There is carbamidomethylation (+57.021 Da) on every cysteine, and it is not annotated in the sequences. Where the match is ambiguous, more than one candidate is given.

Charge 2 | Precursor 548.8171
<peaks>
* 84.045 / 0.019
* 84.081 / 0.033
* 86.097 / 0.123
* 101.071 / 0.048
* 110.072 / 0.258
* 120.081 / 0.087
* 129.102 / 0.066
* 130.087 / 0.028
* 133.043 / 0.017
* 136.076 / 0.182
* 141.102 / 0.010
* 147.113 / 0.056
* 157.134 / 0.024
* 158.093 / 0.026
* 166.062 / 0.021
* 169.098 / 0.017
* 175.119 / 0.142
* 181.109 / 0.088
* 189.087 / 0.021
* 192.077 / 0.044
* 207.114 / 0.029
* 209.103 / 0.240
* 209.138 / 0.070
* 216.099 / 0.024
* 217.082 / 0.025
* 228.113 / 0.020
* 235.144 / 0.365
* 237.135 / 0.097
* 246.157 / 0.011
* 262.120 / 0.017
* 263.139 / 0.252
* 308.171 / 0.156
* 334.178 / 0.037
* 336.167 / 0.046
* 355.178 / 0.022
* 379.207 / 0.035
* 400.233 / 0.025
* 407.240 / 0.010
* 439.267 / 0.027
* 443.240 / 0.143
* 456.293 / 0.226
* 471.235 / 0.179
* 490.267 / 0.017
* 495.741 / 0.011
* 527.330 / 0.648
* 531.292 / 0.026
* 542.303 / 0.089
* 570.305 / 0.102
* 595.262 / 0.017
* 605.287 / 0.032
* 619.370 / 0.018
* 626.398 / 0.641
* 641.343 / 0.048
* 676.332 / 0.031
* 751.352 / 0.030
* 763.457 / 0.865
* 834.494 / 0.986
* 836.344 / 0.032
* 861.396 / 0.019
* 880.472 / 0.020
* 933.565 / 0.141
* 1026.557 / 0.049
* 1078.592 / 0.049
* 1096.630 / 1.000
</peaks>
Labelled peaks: imm. L/I (86.097), imm. H (110.072), imm. Y (136.076), internal AP-CO (141.102), y1-NH3 (158.093), internal AP (169.098), y1 (175.119), internal AH-CO (181.109), internal AH (209.103), internal HV-CO (209.138), a2 (235.144), internal HV (237.135), y2 (246.157), b2 (263.139), internal VAH (308.171), b3 (334.178), internal AHVA (379.207), internal VAHV (407.240), y4-NH3 (439.267), a4 (443.240), y4 (456.293), b4 (471.235), y5 (527.330), b5 (570.305), y6 (626.398), b6 (641.343), y7 (763.457), y8 (834.494), y9 (933.565), p (1096.630)
Putative peptide: YVAHVAPLAR - 0.99
Molecular formula: C51H81N15O12
Monoisotopic mass: 1095.6189 Da
Precursor mass error: +0.7 ppm
Share of listed intensity explained: 86%
Cleavages seen: 8 of 9
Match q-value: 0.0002
Residues whose order the peaks leave open: P7-L8

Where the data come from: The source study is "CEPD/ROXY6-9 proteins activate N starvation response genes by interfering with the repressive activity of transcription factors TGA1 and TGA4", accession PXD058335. Sample organism: Arabidopsis thaliana. Proximity labeling (TurboID) was used to identify proteins near the glutaredoxin-like protein ROXY9/CEPD in Arabidopsis roots, to understand how CEPDs activate nitrogen starvation response genes through TGA1/TGA4 transcription factors. Roots from UBQ10:HA2-TurboID-ROXY9 lines (cepd quadruple mutant background) and a UBQ10:HA2-TurboID control line, grown under full-nutrition or full-to-low nitrogen transfer regimes, were biotin-labeled in 4 independent experiments. Sample details: strain: Col-0; material: root; treatment: biotin 150 µM, 1 h; extract: streptavidin pull-down of biotinylated proteins. Digestion was done with trypsin. Data were collected on Q Exactive HF. Processing: isotope clusters collapsed and converted to charge 1; other peaks left as measured.